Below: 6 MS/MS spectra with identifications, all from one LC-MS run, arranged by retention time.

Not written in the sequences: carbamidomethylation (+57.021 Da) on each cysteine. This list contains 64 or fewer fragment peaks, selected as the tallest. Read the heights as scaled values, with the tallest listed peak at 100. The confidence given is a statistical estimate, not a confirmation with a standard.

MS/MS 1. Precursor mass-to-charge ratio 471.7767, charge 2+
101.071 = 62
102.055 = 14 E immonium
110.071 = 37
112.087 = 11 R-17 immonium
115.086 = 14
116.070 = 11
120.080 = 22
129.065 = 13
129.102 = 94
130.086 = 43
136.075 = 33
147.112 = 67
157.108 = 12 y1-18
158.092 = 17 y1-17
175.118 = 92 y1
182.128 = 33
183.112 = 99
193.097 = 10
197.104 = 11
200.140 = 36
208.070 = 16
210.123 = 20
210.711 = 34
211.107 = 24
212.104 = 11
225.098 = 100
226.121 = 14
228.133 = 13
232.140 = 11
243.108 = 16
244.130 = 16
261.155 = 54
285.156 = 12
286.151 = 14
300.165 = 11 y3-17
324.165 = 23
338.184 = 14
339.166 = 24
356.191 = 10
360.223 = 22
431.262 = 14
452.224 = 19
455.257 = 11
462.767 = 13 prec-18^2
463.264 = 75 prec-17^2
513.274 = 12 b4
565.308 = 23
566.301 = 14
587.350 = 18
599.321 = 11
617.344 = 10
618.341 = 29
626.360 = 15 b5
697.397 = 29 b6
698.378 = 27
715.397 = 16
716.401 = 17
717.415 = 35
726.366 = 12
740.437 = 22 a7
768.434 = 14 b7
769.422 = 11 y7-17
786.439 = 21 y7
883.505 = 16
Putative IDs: {"RNELLAAR": "strong, 90%", "QVQNLVNK": "very weak, 5%"}
Mods: none; Molecular formula: C39H71N15O12; Intensity explained: 22%; Neutral mass: 941.539 Da; Stretches of unproven order: N2-L4

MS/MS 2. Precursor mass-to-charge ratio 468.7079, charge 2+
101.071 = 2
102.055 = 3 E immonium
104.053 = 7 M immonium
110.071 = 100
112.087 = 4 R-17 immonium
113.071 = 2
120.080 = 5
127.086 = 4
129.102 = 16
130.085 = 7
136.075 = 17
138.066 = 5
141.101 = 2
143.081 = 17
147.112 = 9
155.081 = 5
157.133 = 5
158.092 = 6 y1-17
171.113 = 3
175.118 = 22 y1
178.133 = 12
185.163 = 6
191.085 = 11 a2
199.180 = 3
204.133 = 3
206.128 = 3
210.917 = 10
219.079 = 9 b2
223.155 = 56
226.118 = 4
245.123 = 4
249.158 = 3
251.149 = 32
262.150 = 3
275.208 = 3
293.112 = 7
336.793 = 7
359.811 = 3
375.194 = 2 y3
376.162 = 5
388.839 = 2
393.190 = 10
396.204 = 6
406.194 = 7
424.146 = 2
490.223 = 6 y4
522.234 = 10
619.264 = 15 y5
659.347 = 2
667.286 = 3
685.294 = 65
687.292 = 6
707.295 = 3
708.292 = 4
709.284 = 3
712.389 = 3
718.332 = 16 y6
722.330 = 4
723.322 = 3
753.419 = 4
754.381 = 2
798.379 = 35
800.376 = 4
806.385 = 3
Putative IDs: {"SMVEDAER": "strong, 90%"}
Mods: none; Molecular formula: C36H61N11O16S; Intensity explained: 16%; Neutral mass: 935.401 Da; Stretches of unproven order: S1-M2, A6-E7

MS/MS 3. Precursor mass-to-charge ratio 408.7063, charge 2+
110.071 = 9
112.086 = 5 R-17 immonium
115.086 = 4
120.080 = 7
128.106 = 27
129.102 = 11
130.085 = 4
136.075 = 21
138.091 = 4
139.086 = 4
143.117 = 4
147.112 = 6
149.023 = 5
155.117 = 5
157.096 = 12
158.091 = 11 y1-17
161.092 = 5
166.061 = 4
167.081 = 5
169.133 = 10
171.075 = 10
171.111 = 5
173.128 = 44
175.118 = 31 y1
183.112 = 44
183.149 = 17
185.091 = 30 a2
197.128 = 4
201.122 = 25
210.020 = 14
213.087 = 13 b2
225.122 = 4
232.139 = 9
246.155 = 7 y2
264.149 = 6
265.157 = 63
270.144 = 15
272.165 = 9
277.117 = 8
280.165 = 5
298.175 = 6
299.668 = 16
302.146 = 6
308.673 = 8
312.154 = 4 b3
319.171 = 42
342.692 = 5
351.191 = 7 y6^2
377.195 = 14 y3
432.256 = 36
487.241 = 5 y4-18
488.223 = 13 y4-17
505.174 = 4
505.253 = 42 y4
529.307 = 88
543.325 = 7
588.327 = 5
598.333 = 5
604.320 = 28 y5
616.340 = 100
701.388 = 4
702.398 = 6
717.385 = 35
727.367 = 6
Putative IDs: {"DPVQMAR": "very strong, 99%"}
Mods: none; Molecular formula: C33H57N11O11S; Intensity explained: 21%; Neutral mass: 815.398 Da; Stretches of unproven order: none

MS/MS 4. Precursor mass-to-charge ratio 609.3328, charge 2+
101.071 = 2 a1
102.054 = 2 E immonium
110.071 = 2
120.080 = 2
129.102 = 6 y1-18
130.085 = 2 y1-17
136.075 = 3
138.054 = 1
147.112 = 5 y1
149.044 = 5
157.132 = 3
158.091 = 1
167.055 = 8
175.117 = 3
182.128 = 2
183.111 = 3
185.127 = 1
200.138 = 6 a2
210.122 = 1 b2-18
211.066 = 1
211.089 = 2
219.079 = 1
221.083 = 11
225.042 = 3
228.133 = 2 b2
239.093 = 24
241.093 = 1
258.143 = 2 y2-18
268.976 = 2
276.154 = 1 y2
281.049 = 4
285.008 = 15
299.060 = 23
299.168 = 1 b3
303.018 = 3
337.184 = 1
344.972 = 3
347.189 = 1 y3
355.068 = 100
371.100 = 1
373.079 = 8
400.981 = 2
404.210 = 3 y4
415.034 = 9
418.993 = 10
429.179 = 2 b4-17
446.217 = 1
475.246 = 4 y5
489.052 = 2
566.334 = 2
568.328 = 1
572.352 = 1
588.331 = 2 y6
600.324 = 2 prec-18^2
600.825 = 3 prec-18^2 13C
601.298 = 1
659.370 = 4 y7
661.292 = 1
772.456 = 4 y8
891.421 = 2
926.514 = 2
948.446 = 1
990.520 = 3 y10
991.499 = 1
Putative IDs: {"QVAM[Oxidation]LAIAGAEK": "strong, 90%"}
Mods: oxidation on M4; Molecular formula: C52H92N14O17S; Intensity explained: 17%; Neutral mass: 1216.651 Da; Stretches of unproven order: Q1-V2

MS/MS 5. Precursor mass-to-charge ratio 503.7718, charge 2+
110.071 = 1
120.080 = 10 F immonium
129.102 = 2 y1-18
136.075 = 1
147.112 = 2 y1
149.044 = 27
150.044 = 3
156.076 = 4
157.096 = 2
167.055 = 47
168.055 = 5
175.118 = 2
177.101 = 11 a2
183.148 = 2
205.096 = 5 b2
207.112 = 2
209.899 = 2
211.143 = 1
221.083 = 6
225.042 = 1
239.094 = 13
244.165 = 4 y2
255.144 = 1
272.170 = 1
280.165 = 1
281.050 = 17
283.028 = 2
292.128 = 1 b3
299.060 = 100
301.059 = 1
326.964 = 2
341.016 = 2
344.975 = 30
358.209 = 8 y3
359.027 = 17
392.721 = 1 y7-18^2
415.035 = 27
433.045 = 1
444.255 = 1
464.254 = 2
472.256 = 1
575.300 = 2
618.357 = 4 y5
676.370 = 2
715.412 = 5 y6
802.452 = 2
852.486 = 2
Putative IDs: {"GFSPLFNPK": "strong, 90%"}
Mods: none; Molecular formula: C49H71N11O12; Intensity explained: 14%; Neutral mass: 1005.529 Da; Stretches of unproven order: G1-F2, L5-F6

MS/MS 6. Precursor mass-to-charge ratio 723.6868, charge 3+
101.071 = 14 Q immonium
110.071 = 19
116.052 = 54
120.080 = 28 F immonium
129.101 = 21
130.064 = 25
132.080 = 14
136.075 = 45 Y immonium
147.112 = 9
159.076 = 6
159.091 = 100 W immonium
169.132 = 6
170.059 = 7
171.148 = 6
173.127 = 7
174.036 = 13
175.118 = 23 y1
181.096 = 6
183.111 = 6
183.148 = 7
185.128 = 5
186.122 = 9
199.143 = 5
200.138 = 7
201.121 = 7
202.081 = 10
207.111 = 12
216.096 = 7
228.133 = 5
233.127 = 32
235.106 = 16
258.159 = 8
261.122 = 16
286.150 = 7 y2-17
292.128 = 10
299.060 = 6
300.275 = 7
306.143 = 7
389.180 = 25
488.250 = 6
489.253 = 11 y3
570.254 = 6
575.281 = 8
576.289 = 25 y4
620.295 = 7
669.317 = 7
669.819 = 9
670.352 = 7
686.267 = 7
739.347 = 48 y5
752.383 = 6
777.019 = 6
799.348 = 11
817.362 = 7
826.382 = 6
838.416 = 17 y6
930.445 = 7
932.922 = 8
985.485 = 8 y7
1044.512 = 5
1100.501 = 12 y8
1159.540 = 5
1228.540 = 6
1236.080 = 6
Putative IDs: {"WSNGKPVTAQDFVYSWQR": "strong, 90%"}
Mods: none; Molecular formula: C100H141N27O28; Intensity explained: 39%; Neutral mass: 2168.039 Da; Stretches of unproven order: W1-Q10, W16-Q17

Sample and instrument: Digestion was done with trypsin. The instrument in this experiment was Q Exactive HF-X.